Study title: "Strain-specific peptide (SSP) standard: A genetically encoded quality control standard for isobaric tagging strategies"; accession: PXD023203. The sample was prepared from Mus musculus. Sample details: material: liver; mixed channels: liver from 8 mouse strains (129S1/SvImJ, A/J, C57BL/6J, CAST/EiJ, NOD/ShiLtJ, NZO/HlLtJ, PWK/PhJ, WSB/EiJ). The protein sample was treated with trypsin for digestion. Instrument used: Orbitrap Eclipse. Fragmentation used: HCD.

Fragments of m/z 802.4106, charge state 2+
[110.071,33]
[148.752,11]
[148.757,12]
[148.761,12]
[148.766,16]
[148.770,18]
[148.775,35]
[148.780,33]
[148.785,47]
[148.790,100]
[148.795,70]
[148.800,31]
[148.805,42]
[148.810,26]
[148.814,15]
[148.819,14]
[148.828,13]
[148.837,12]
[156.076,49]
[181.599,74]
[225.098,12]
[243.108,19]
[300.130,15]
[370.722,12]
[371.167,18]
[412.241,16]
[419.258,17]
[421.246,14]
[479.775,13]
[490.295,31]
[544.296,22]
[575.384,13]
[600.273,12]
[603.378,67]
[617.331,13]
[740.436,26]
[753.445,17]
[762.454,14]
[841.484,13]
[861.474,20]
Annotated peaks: y1 +H = 156.076, y2 +S = 243.108, y3 +G = 300.130, y4 +A = 371.167, y6 +TQ = 600.273, b1 +(+304.21)-N = 419.258, b2 +A = 490.295, b3 +I = 603.378, b4 +H = 740.436, b5 +T = 841.484, b8(2+) +YTQ = 617.331, y2-H2O = 225.098, b7-H2O(2+) = 544.296, a3 = 575.384, Imm-H = 110.071
Top hit: (+304.21)-NAIHTYTQAGSH
Certainty: very strong, 99%
Chemical formula: C63[13C]7H107N19[15N]2O22 | Theoretical neutral mass: 1602.8075 Da | Cleavages seen: 10 of 11 | Protein: Catalase (Cat, P24270) | Residues: 507-518 | Order taken from the database: T7-Q8